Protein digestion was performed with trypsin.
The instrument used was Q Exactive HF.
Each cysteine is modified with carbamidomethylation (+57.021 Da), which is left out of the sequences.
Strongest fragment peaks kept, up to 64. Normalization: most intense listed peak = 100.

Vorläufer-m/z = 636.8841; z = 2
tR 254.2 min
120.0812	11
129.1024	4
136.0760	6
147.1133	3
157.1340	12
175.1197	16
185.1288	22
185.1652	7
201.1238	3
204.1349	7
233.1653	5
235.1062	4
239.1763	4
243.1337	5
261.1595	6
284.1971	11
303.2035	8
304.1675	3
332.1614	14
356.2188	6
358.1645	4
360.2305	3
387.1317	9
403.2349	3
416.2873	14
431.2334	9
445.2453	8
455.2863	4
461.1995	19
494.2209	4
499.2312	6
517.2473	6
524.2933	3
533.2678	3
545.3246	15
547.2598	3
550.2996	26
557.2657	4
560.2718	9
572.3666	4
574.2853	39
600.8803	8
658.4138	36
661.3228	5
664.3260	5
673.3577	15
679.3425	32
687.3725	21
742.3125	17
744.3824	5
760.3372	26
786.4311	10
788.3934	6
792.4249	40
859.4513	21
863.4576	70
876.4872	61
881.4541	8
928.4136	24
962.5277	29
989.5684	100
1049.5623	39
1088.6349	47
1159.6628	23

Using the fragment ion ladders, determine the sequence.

The precursor, m/z 636.8841 with charge state 2+, has neutral mass 1271.754 Da.

y series, C-terminal residue first, counted from water plus a proton (19.018):
y1 147.1133: +128.0955 = K
y2 204.1349: +57.0216 = G
y3 303.2035: +99.0686 = V
y4 416.2873: +113.0838 = L/I
y5 545.3246: +129.0373 = E
y6 658.4138: +113.0892 = L/I
y(n) 876.4872: +218.0734 = a gap that may be A + M(+15.99), or M + S (this step gives no order)
y(n) 989.5684: +113.0812 = L/I
y(n) 1088.6349: +99.0665 = V
y(n) 1159.6628: +71.0279 = A
How far from the last y ion to MH+? 113.10 = L/I

Reading from the N-terminal end, the b series starts at a proton (1.007):
b2 185.1288: +184.1215 = a gap that may be A + L/I (this step gives no order)
b3 284.1971: +99.0683 = V

Combined: LAVL{218.0734}LELVGK. These steps give only the mass of each gap. I and L are not distinguished.

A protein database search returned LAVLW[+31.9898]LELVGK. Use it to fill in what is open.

- W[+31.9898]: calculated 218.069, observed 218.0734
Its calculated mass is 1271.749 Da, and the precursor gives 1271.754.

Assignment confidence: 90%
Ions assigned:
129.1024: y1-18
147.1133: y1
157.1340: a2
185.1288: b2
204.1349: y2
284.1971: b3
303.2035: y3
356.2188: internal-LEL
416.2873: y4
445.2453: internal-LW[+31.9898]L
455.2863: internal-LELV
545.3246: y5
574.2853: internal-LW[+31.9898]LE
658.4138: y6
859.4513: y7-17
876.4872: y7
989.5684: y8
1088.6349: y9
1159.6628: y10